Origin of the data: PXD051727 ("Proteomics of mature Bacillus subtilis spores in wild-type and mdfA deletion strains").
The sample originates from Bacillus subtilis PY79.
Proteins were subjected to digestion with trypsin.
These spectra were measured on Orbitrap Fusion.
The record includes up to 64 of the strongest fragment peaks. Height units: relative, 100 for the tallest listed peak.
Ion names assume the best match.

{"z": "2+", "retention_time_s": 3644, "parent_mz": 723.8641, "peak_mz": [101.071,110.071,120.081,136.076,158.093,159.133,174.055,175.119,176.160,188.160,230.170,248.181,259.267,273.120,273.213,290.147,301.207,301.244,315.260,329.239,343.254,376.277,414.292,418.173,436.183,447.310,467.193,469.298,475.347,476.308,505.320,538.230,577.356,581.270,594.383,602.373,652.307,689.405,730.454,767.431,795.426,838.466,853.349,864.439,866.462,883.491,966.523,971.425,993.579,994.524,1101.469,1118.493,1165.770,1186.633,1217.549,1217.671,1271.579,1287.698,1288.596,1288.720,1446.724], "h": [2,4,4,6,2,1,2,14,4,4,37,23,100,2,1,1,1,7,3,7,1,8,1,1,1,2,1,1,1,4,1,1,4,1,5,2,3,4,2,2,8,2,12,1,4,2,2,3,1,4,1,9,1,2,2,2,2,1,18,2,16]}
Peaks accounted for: 175.119 y1 +R, 290.147 y2 +D, 581.270 y4 +QY, 652.307 y5 +A, 971.425 y7 +TW(+31.99), 1118.493 y8 +F, 329.239 b1 +(+229.16)-V, 476.308 b2 +F, 577.356 b3 +T, 795.426 b4 +W(+31.99), 866.462 b5 +A, 994.524 b6 +Q, 158.093 y1-NH3, 273.120 y2-NH3, 436.183 y3-NH3, 853.349 y6-NH3, 1101.469 y8-NH3, 301.244 a1, 767.431 a4, 838.466 a5, 966.523 a6, 1446.724 parent, 418.173 internal-W(+31.99)AQ, 467.193 internal-FTW(+31.99), 538.230 internal-FTW(+31.99)A, 101.071 imm Q, 120.081 imm F, 136.076 imm Y, 230.170 tag ion
Assignment: (+229.16)-VFTW(+31.99)AQYDR 0.90
PTMs: a TMT 6/10/11-plex tag on the N-terminus and dioxidation on W4
Matched intensity: 44%
Protein: Isocitrate dehydrogenase [NADP] (icd, P39126)
Taxon: Bacillus subtilis
Measured neutral mass: 1445.714 Da